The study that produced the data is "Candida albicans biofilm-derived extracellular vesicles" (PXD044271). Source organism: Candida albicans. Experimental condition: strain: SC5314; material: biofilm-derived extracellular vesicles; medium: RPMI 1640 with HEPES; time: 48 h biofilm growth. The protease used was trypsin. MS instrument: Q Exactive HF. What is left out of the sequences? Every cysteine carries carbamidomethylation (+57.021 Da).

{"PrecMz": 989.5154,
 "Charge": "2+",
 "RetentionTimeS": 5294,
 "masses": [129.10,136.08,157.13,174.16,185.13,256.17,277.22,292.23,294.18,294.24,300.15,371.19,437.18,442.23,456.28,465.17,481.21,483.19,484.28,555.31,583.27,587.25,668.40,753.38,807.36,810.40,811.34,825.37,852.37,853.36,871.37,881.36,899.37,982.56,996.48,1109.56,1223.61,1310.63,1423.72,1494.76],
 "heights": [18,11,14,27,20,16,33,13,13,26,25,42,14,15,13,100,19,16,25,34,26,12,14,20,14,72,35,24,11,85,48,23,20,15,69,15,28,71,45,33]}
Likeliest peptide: ALADLALSNIWGGLSSDFK
Confidence: 0.99
Modifications: none | Monoisotopic mass: 1977.0207 Da | Mass error: -2.3 ppm | Intensity explained: 53% | Cleavages seen: 13 of 18 | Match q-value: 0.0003 | Protein: Golgi apparatus membrane protein TVP18 (TVP18, Q5APC0) | Taxon: Candida albicans | Neutral mass: 1977.016 Da
Annotation: {"294.18": "y2+", "583.27": "y5+", "753.38": "y7+", "810.40": "y8+", "996.48": "y9+", "1109.56": "y10+", "1223.61": "y11+", "1310.63": "y12+", "1423.72": "y13+", "1494.76": "y14+", "185.13": "b2+", "256.17": "b3+", "371.19": "b4+", "484.28": "b5+", "555.31": "b6+", "668.40": "b7+", "982.56": "b10+", "129.10": "y1-H2O+", "157.13": "a2+", "456.28": "a5+", "300.15": "LAD internal"}